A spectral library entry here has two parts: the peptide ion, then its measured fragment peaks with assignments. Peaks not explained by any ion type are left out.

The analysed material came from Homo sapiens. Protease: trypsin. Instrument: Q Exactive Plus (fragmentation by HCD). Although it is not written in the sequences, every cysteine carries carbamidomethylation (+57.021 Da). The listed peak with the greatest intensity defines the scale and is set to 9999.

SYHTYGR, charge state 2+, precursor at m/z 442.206
- 110.0715, 9999 (imm(H))
- 112.0878, 315 (imm(R-NH3))
- 136.0758, 1677 (imm(Y))
- 175.1192, 1853 (y1)
- 211.1191, 336 (internal HT-CO)
- 223.1075, 5639 (a2)
- 232.1400, 958 (y2)
- 239.1150, 1881 (internal HT)
- 251.1026, 297 (b2)
- 308.1530, 3772 (y5-H2O²⁺)
- 317.1585, 4836 (y5²⁺)
- 370.1508, 997 (b3-H2O)
- 388.1626, 1024 (b3)
- 395.2029, 1208 (y3)
- 496.2511, 4660 (y4)
- 615.2964, 334 (y5-H2O)
- 633.3091, 2632 (y5)
Certainty: confident, 99%

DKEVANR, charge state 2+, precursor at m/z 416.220
- 72.0813, 851 (imm(V))
- 84.0813, 5602 (imm(K-NH3))
- 112.0864, 467 (imm(R-NH3))
- 175.1189, 5132 (y1)
- 226.1184, 4369 (b2-H2O)
- 244.1289, 1810 (b2)
- 289.1628, 550 (y2)
- 350.1917, 503 (y6-NH3²⁺)
- 355.1613, 653 (b3-H2O)
- 358.7045, 2474 (y6²⁺)
- 360.1986, 3329 (y3)
- 373.1706, 1812 (b3)
- 407.2122, 1550 (precursor-H2O²⁺)
- 407.7101, 1657 (precursor-NH3²⁺)
- 459.2678, 7329 (y4)
- 570.3029, 523 (y5-H2O)
- 588.3100, 9999 (y5)
Certainty: confident, 99%

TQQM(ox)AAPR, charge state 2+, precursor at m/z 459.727
- 70.0659, 688 (imm(P))
- 74.0606, 9999 (a1)
- 84.0447, 957 (imm(Q-NH3))
- 101.0713, 1197 (imm(Q))
- 112.0873, 713 (imm(R-NH3))
- 175.1192, 3375 (y1)
- 202.1198, 658 (a2)
- 212.1027, 2003 (b2-H2O)
- 230.1131, 9446 (b2)
- 255.1430, 657 (y2-NH3)
- 272.1715, 5414 (y2)
- 343.2076, 2955 (y3)
- 414.2435, 4350 (y4)
- 450.7197, 902 (precursor-H2O²⁺)
- 497.2822, 2922 (y5-CH4SO)
- 561.2775, 3275 (y5)
- 625.3425, 7220 (y6-CH4SO)
- 672.3120, 736 (y6-NH3)
- 689.3379, 8054 (y6)
Certainty: confident, 99%